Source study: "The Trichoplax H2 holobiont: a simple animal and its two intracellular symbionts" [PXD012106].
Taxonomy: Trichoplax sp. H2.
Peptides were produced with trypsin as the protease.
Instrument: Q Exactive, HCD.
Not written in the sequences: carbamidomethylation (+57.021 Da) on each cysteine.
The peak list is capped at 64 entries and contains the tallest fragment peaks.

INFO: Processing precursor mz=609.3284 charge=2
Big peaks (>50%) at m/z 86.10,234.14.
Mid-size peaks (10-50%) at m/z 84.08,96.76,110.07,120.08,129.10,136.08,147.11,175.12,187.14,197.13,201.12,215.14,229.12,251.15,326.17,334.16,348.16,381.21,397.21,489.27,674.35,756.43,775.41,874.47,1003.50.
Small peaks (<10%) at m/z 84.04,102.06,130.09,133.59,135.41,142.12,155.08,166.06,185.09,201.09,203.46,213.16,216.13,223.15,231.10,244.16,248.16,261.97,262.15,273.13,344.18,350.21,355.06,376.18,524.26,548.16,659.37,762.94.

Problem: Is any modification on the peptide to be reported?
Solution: No, none to report.

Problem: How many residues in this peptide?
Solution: Its length is 11 residues.

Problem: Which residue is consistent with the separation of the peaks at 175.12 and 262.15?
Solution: For a gap of 87.03, the match is serine (S), with residue mass 87.03.

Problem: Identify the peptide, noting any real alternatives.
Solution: ITEVTGQNLSR
Confidence: 99%
Competing matches: none close

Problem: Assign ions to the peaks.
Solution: immonium L/I at 86.10, y7 at 775.41, y6 at 674.35, b2-H2O at 197.13, y8 at 874.47, b3-H2O at 326.17, a2 at 187.14, y9 at 1003.50, y1 at 175.12, b2 at 215.14, y4 at 489.27, immonium E at 102.06, y2 at 262.15, b3 at 344.18, immonium E-H2O at 84.04

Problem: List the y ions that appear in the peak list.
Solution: y1, y2, y4, y6, y7, y8 and y9.